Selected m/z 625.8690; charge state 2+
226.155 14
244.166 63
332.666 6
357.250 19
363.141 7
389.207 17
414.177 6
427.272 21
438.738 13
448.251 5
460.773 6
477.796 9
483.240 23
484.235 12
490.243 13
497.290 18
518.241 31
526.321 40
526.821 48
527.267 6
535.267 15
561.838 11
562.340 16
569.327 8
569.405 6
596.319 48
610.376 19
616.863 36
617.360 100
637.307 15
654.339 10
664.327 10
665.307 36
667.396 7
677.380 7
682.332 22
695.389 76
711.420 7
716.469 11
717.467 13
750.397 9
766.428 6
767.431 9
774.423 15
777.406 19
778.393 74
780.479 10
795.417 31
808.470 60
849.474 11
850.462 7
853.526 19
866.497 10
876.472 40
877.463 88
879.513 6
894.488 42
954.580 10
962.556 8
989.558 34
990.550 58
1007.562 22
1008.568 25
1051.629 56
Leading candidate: QAPTHFLVIPK
Probability: 99%
Alternative assignments: -
Chemical formula: C60H95N15O14
Monoisotopic mass: 1249.7183 Da
Precursor mass error: +4.1 ppm
Intensity explained: 80%
Observed mass: 1249.723 Da
Stretches of unproven order: P10-K11
Marked peaks: {"226.155": "y2-H2O", "244.166": "y2", "332.666": "b6-H2O^2+", "357.250": "y3", "389.207": "b7-H2O^2+", "427.272": "y7^2+", "438.738": "b8-H2O^2+", "477.796": "y8^2+", "483.240": "internal PTHF", "497.290": "internal HFLV", "518.241": "b5-NH3", "526.321": "y9^2+", "526.821": "y9^2+ isotope", "535.267": "b5", "561.838": "y10^2+", "569.405": "y5", "596.319": "internal PTHFL", "616.863": "p-H2O^2+", "617.360": "p-NH3^2+", "654.339": "a6", "664.327": "b6-H2O", "665.307": "b6-NH3", "682.332": "b6", "695.389": "internal PTHFLV", "716.469": "y6", "777.406": "b7-H2O", "778.393": "b7-NH3", "795.417": "b7", "853.526": "y7", "876.472": "b8-H2O", "877.463": "b8-NH3", "894.488": "b8", "954.580": "y8", "989.558": "b9-H2O", "990.550": "b9-NH3", "1007.562": "b9", "1008.568": "b9 isotope", "1051.629": "y9"}

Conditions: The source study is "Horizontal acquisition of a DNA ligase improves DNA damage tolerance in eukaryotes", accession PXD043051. Sample origin: Adineta vaga. Proteins were subjected to digestion with trypsin. Tandem mass spectra were obtained on timsTOF Pro.